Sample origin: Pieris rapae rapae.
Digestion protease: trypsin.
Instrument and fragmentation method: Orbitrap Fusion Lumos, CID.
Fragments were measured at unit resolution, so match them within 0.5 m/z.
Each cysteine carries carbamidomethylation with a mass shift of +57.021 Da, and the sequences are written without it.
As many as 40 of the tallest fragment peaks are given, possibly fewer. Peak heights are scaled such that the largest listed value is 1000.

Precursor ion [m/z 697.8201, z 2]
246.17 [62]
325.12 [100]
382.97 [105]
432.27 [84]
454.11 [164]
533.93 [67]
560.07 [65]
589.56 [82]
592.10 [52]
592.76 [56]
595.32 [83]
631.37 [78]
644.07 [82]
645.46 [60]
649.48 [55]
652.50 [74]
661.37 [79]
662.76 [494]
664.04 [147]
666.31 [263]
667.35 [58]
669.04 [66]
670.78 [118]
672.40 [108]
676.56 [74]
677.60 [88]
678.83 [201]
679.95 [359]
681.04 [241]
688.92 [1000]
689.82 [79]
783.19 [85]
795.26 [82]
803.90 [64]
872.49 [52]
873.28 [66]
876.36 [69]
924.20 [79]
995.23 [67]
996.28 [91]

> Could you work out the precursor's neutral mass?
A neutral mass of 1393.626 Da follows from (m/z − 1.00728) × 2.

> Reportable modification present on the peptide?
Nope.

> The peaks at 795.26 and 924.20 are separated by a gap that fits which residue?
The peaks are 128.94 apart, matching glutamate (E) with residue mass 129.04.

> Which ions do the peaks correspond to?
246.17 is y2, 432.27 is y3, 595.32 is y4, 666.31 is y5, 795.26 is y6, 924.20 is y7, 533.93 is y9++, 382.97 is b4-NH3, 454.11 is b5-NH3, 783.19 is b8-NH3, 688.92 is parent-H2O++, 667.35 is y5 13C

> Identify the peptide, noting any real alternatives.
QEAAAEEAYWAR (99%)

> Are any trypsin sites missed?
None present.